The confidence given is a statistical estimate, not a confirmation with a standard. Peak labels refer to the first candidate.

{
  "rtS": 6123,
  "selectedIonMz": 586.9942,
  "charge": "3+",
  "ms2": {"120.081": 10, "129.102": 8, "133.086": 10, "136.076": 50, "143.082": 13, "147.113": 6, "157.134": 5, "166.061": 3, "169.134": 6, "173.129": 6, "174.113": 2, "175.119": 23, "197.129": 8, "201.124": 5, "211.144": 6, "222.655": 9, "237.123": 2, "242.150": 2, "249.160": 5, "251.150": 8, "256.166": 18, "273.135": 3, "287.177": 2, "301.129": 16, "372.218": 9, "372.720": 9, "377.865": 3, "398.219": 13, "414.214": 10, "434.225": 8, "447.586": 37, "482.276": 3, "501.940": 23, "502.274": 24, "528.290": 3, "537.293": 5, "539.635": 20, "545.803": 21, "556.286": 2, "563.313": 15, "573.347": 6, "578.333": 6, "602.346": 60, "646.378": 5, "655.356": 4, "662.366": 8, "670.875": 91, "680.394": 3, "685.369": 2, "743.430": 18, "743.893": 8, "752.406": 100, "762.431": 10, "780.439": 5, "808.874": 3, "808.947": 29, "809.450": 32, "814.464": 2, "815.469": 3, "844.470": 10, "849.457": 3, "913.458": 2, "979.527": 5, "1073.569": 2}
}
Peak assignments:
- 120.081: Imm-F
- 136.076: Imm-Y
- 143.082: b2
- 175.119: y1
- 222.655: y3^2
- 242.150: int. LQ
- 251.150: int. HL
- 256.166: b3
- 273.135: int. YH-CO
- 287.177: y4^2
- 301.129: int. YH
- 414.214: int. IYH
- 501.940: y11^3
- 502.274: y11^3 M+1
- 528.290: a5
- 537.293: y8-NH3^2
- 539.635: y12^3
- 545.803: y8^2
- 556.286: b5
- 563.313: y13^3
- 573.347: y4
- 602.346: y9^2
- 662.366: y10-NH3^2
- 670.875: y10^2
- 685.369: y5-NH3
- 743.893: y11-NH3^2
- 752.406: y11^2
- 808.947: y12^2
- 809.450: y12^2 M+1
- 844.470: y13^2
- 849.457: y6
- 1073.569: y8-NH3
Match: AAIYHLQLFEELRR
Chance of being right: 0.99
Modifications: none; Elemental formula: C81H127N23O21; Monoisotopic mass: 1757.9577 Da; Error: +1.8 ppm; Intensity explained: 74%; Taxon: Homo sapiens; Precursor neutral mass: 1757.961 Da; Termini: one end was not made by the enzyme; Residues whose order the peaks leave open: Q7-L8, F9-E10, L12-R13

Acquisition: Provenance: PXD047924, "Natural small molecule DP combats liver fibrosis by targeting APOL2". The sample material stems from Homo sapiens. Conditions of this sample: strain: LX-2; material: hepatic stellate cell lysate (in vitro labeling); comparison: 20 µM DP-PT probe versus 20 µM DP-PT probe plus 100 µM DP. Protein cleavage by trypsin. Fragmentation was carried out by HCD, with Q Exactive as the instrument.